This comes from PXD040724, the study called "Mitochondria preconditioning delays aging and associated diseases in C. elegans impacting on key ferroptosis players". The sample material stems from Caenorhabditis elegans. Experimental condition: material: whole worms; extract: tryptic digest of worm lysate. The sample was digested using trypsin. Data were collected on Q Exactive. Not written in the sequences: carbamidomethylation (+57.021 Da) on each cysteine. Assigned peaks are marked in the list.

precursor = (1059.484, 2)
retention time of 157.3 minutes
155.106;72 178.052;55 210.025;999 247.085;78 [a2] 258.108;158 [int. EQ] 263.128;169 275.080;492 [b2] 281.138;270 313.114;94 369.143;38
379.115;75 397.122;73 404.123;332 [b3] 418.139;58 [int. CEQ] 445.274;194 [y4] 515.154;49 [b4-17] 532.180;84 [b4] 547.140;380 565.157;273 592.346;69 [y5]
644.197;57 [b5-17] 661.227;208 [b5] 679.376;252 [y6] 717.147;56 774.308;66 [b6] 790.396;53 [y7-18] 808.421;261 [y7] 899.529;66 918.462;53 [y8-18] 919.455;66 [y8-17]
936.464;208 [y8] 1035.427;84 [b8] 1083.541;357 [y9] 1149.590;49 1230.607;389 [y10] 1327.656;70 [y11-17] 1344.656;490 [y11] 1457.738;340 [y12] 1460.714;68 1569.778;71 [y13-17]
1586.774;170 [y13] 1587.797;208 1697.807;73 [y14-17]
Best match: NCEQELNFFQESFNALK, high
Explained intensity: 62% | Cleavages seen: 12 of 16 | Protein: Probable prefoldin subunit 5 (pfd-5, Q21993) | Location: 24-40 | Species: Caenorhabditis elegans | Observed mass: 2116.953 Da | Stretches of unproven order: N1-C2, N14-K17